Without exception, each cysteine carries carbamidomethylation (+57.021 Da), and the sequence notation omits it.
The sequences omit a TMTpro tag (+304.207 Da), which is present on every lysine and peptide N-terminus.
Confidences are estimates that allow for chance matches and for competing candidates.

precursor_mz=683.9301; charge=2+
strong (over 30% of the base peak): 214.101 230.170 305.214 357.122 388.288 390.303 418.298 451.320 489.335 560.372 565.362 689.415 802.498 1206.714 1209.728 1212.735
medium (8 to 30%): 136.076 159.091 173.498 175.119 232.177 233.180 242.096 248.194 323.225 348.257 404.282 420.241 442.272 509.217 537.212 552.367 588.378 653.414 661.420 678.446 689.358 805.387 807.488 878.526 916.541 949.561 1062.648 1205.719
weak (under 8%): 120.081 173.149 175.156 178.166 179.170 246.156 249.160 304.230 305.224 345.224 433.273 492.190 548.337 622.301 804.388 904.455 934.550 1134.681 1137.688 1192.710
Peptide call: LAAELNK [secure, 99%]
Chemical formula: C49[13C]14H109N11[15N]4O17 | Error: -1.5 ppm | Backbone bonds with an ion: 6 of 6
Ion assignments:
ion	m/z
y1+ +K	451.320
y2+ +N	565.362
y3+ +L	678.446
y4+ +E	807.488
y5+ +A	878.526
y6+ +A	949.561
b1+ +L	418.298
b2+ +A	489.335
b3+ +A	560.372
b4+ +E	689.415
b5+ +L	802.498
b6+ +N	916.541
y2-NH3+	548.337
y3-NH3+	661.420
a1+	390.303
intact tag	305.214

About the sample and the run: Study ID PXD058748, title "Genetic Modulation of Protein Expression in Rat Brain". Species sampled: Rattus norvegicus. The sample: material: whole brain. Protein digestion was performed with trypsin. Peptides were fragmented with HCD and the spectra were recorded on Orbitrap Fusion.